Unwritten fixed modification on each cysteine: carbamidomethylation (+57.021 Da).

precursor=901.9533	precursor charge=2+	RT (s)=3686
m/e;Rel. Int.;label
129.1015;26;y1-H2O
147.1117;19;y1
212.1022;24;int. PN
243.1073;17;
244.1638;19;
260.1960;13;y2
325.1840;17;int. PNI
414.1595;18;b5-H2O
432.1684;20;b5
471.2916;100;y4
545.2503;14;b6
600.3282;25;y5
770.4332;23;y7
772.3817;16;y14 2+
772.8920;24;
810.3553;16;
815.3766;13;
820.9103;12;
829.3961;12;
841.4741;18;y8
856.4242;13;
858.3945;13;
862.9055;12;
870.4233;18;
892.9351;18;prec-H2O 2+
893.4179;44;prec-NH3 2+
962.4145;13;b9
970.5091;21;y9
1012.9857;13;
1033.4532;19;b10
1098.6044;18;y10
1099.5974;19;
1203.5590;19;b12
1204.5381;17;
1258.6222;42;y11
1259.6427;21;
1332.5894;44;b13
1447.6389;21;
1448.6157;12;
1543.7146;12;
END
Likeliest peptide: STAGDICKEAGIEPNIK
How sure: 0.99
Modified residues: only the fixed ones
Molecular formula: C75H127N21O28S
Theoretical neutral mass: 1801.8880 Da
Bonds covered: 11 of 16
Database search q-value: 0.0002
Neutral mass: 1801.892 Da

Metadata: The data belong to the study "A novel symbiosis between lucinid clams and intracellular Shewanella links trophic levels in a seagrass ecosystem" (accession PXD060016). Gill proteins extracted in SDT buffer and digested with trypsin by FASP; 800 ng of peptides separated on a 75 cm C18 column with a 140 min gradient; Q Exactive HF data-dependent top-15 HCD acquisition. Conditions of this sample: organism: Loripes orbiculatus with symbionts (Candidatus Thiodiazotropha taylori, Shewanella sp.); material: gill tissue; setting: intertidal seagrass sediment. Protease: trypsin. Mass spectrometer: Q Exactive HF. Fragmentation method: HCD.